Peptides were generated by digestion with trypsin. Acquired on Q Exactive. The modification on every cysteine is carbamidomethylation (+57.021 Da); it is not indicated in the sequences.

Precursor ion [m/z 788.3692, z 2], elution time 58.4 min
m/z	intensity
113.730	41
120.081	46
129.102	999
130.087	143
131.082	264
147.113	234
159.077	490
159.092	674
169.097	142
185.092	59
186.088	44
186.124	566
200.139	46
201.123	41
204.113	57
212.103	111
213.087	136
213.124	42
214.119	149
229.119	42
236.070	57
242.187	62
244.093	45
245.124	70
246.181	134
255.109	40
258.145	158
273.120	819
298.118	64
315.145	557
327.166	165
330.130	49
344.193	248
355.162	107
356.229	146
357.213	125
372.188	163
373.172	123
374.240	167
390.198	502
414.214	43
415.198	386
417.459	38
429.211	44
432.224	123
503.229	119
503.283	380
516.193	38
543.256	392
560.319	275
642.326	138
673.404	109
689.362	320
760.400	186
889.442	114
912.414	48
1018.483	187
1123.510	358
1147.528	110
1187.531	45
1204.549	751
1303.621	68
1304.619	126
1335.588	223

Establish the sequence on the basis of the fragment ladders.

The precursor m/z of 788.3692 at charge 2+ translates to a neutral mass of 1574.724 Da.

y series read C-terminus first; origin at water plus a proton (19.018):
y1 147.113: +128.095 = K
y3 390.198: +243.085 = a mass that would fit D + Q, or E + N, or G + W
y4 503.283: +113.085 = L/I
y5 689.362: +186.079 = W
y6 760.400: +71.038 = A
y7 889.442: +129.042 = E
y8 1018.483: +129.041 = E
y9 1147.528: +129.045 = E
y10 1204.549: +57.021 = G
y11 1303.621: +99.072 = V
How far from the last y ion to MH+? 272.11 = a gap, not read here

b ions, from the N-terminus, starting at a proton (1.007):
b2 159.077: +158.070 = a mass that would fit A + S, or G + T
b3 273.120: +114.043 = N
b4 372.188: +99.068 = V
b5 429.211: +57.023 = G

From these steps alone: [gap 158.070]NVGEEEAWL[gap 243.085]K. L = Leu or Ile.

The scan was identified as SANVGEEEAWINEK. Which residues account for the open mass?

- SA: calculated 158.069, observed 158.070
- NE: calculated 243.086, observed 243.085
Peptide mass: 1574.721 Da (calculated).

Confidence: confident, 99%
Explained peaks: 129.10 y1-H2O; 130.09 y1-NH3; 131.08 a2; 147.11 y1; 159.08 b2; 159.09 immonium W; 186.09 AN internal; 186.12 NV-CO internal; 214.12 NV internal; 244.09 NE internal; 245.12 a3; 255.11 b3-H2O; 258.15 y2-H2O; 273.12 b3; 330.13 EEA internal; 344.19 a4; 355.16 b4-NH3; 372.19 b4; 373.17 y3-NH3; 390.20 y3; 414.21 WIN internal; 429.21 b5; 503.28 y4; 543.26 WINE internal; 689.36 y5; 760.40 y6; 889.44 y7; 1018.48 y8; 1147.53 y9; 1187.53 y10-NH3; 1204.55 y10; 1303.62 y11